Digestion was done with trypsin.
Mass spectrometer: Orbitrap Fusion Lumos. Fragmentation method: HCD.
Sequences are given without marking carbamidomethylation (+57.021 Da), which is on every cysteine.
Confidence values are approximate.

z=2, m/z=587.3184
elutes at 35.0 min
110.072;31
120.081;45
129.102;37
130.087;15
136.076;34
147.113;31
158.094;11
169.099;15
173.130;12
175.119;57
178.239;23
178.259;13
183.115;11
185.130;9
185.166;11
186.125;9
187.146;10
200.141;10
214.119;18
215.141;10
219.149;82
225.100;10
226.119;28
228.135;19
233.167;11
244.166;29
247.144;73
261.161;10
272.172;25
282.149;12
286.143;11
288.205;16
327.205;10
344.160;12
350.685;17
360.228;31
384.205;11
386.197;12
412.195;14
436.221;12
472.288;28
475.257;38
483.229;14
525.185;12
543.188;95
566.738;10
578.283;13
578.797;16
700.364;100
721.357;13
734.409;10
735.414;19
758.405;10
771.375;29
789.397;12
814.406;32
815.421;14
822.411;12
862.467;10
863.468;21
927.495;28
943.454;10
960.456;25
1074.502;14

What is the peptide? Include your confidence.
VFLNPQDAAAK
Conf.: 0.99
Alternatives: none found

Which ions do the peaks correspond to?
| m/z | ion |
|---|---|
| 120.081 | immonium F |
| 129.102 | y1-H2O |
| 130.087 | y1-NH3 |
| 147.113 | y1 |
| 200.141 | y2-H2O |
| 214.119 | AAA internal |
| 219.149 | a2 |
| 247.144 | b2 |
| 350.685 | y7++ |
| 360.228 | b3 |
| 475.257 | y5 |
| 578.797 | prec-NH3++ |
| 700.364 | y7 |
| 814.406 | b7 |
| 927.495 | y9 |

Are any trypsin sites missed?
Missed sites: 0.

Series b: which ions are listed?
b2, b3 and b7.

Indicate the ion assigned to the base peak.
Ion: y7. m/z: 700.364. Corresponds to the last 7 residues (PQDAAAK), charge 1+.

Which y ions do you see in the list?
y1, y5, y7 and y9.